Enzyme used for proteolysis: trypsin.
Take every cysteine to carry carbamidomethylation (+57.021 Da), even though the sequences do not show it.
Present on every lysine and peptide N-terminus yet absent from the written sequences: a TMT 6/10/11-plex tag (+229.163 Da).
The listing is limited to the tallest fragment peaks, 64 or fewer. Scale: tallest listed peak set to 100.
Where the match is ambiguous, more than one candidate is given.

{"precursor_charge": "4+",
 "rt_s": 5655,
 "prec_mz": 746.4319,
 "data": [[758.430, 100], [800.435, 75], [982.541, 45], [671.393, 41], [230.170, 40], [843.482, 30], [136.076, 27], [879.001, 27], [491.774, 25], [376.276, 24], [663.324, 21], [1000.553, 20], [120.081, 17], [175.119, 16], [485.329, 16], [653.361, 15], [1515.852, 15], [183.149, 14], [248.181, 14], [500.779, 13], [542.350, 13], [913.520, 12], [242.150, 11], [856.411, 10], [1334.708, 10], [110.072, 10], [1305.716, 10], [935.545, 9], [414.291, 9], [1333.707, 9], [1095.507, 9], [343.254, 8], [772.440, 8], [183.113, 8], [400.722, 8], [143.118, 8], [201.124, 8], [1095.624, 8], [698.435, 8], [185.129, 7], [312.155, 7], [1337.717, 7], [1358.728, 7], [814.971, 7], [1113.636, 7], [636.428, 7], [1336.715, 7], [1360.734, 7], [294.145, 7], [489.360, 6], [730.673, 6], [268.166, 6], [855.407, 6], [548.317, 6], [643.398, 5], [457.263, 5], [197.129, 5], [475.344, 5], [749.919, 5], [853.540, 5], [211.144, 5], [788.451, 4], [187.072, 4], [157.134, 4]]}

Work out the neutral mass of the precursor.
With 1.00728 as the proton mass, (m/z − 1.00728) × 4 = 2981.698 Da.

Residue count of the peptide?
Length: 24 residues.

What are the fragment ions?
175.119: y1 +R; 663.324: y5; 1305.716: y9; 653.361: y9^2; 1515.852: y11 +PI; 758.430: y11^2; 814.971: y12^2 +I; 843.482: y13^2 +G; 879.001: y14^2 +A; 935.545: y15^2 +L; 343.254: b1 +I; 414.291: b2 +A; 485.329: b3 +A; 542.350: b4 +G; 671.393: b5 +E; 800.435: b6 +E; 913.520: b7 +I; 1000.553: b8 +S; 1113.636: b9 +L; 749.919: y11-NH3^2; 982.541: b8-H2O; 1095.624: b9-H2O; 643.398: a5; 772.440: a6; 157.134: internal LA-CO; 183.113: internal IS-H2O; 183.149: internal IP-CO; 185.129: internal LA; 187.072: internal GE; 201.124: internal IS; 211.144: internal IP; 242.150: internal LAG; 268.166: internal GIP; 853.540: internal PIGIKD; 230.170: tag ion

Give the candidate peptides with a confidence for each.
IAAGEEISLLAGIPIGIKDNLCTR
Conf.: firm, 99%

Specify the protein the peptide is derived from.
Glutamyl-tRNA(Gln) amidotransferase subunit A (gatA, Q31LC2), residues 58 to 81; the same sequence is also encoded elsewhere (other genes: 1).

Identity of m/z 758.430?
What appears at m/z 758.430 is y11^2, namely the last 11 residues (PIGIKDNLCTR), charge 2+.

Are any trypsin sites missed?
1 in total, after K18.

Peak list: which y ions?
y1, y5, y9, y11, y12, y13, y14 and y15.